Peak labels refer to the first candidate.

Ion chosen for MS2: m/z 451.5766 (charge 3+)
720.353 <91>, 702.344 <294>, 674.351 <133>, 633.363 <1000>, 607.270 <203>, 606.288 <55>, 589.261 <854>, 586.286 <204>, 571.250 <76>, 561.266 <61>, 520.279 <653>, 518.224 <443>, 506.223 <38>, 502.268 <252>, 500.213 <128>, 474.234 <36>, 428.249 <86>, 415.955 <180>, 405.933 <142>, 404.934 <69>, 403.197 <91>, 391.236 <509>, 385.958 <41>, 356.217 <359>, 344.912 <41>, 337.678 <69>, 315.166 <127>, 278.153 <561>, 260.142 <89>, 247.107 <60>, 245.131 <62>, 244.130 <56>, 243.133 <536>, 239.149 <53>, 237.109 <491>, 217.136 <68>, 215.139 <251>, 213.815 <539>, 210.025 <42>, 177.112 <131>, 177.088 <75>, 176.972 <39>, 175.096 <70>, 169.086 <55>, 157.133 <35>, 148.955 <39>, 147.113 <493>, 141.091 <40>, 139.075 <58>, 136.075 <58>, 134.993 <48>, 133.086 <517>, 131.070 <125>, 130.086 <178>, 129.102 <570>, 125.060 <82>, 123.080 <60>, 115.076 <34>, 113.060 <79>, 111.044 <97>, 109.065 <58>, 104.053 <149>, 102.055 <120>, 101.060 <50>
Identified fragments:
  147.113 y1 +K
  278.153 y2 +M
  391.236 y3 +L
  520.279 y4 +E
  633.363 y5 +L
  607.270 b5
  720.353 b6 +I
  129.102 y1-H2O
  130.086 y1-NH3
  260.142 y2-H2O
  502.268 y4-H2O
  403.197 b3-H2O
  518.224 b4-H2O
  589.261 b5-H2O
  702.344 b6-H2O
  102.055 a1
  215.139 internal-LE-CO
  217.136 internal-LM-CO
  243.133 internal-LE
  244.130 internal-KD
  245.131 internal-LM
  315.166 internal-KDA
  356.217 internal-ILE
  428.249 internal-KDAI
  104.053 imm. M
  136.075 imm. Y
Plausible peptides:
1. EYKDAILELMK 99%
PTMs: none
Chemical formula: C61H101N13O19S
Monoisotopic mass: 1351.7057 Da
Bond coverage: 6 of 10
From protein: Elongation factor Tu (tuf, P74227)
Location: 184-194
Organism: Synechocystis sp.

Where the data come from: Organism(s): Synechocystis sp. PCC 6803. The protein sample was treated with trypsin for digestion. Mass spectrometer: Q Exactive HF. Fragment peaks have been charge-reduced to 1+ wherever their charge could be determined.